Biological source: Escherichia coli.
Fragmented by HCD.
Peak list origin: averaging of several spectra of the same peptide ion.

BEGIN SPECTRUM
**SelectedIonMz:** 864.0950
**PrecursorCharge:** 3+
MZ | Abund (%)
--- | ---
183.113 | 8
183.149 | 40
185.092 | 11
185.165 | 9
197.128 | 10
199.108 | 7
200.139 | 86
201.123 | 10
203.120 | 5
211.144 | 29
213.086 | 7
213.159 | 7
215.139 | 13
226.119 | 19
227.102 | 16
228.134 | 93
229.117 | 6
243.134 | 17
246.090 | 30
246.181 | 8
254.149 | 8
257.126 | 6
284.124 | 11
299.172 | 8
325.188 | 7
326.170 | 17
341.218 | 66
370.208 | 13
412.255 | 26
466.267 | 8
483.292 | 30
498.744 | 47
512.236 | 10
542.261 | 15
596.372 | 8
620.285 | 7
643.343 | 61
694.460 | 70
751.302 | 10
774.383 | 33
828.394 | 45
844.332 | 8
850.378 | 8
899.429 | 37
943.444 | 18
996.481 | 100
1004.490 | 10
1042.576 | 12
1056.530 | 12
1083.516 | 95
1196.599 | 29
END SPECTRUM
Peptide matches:
- NLIAALEDNDDPIISPAGSCTYAVK 0.90
Modifications: none
Matched intensity: 68%
Stretches of unproven order: N1-L2, E7-I13, G18-A23, V24-K25
Peak identities:
m/z 183.113: internal-IS-H2O
m/z 183.149: internal-PI-CO
m/z 185.092: internal-SP
m/z 200.139: a2
m/z 201.123: internal-IS
m/z 211.144: internal-PI
m/z 213.086: internal-DP
m/z 215.139: internal-LE-CO
m/z 226.119: internal-PAG
m/z 228.134: b2
m/z 243.134: internal-LE
m/z 246.181: y2
m/z 326.170: internal-DPI
m/z 341.218: b3
m/z 412.255: b4
m/z 466.267: b5-NH3
m/z 483.292: b5
m/z 498.744: y10^2
m/z 542.261: y11^2
m/z 596.372: b6
m/z 828.394: y8
m/z 899.429: y9
m/z 996.481: y10
m/z 1083.516: y11
m/z 1196.599: y12